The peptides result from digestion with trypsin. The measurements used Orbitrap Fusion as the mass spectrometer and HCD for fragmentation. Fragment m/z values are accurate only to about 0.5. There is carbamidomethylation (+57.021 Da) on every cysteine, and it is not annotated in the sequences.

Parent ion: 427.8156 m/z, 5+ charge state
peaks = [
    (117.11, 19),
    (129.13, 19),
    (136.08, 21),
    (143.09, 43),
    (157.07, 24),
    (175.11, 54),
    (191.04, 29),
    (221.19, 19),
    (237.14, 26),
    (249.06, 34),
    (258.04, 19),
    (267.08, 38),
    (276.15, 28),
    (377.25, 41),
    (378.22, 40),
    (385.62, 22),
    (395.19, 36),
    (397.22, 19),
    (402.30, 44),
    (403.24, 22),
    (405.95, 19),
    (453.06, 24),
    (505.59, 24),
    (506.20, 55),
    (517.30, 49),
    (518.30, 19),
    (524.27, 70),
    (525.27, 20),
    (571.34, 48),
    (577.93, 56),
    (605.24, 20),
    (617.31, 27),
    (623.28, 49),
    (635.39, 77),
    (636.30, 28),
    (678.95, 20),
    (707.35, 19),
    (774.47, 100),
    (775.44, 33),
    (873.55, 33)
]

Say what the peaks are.
175.11 y1 +R, 402.30 y3 +KV, 517.30 y4 +D, 774.47 y7 +GTV, 873.55 y8 +V, 577.93 y11 2+ +GSH, 385.62 y11 3+, 635.39 y12 2+ +D, 678.95 y13 2+ +S, 453.06 y13 3+, 707.35 y14 2+ +G, 267.08 b2 +EH, 395.19 b3 +Q, 524.27 b4 +E, 623.28 b5 +V, 157.07 y1-H2O, 605.24 b5-H2O, 518.30 y4 isotope, 525.27 b4 isotope, 775.44 y7 isotope

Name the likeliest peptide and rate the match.
EHQEVVGSDGSHVGTVDKVR, 99%

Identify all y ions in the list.
y1, y3, y4, y7, y8, y11, y12, y13 and y14.

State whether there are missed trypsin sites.
The number of missed sites is 1: after K18.

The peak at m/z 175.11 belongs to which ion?
The signal at m/z 175.11 is annotated y1: the last residue (R), charge 1+.

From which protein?
DUF2171 domain-containing protein (N4G62_07690, A0ABU5LPN5, Sphingomonas sanguinis), residues 283 to 302; the same sequence is also encoded elsewhere (other genes: 4).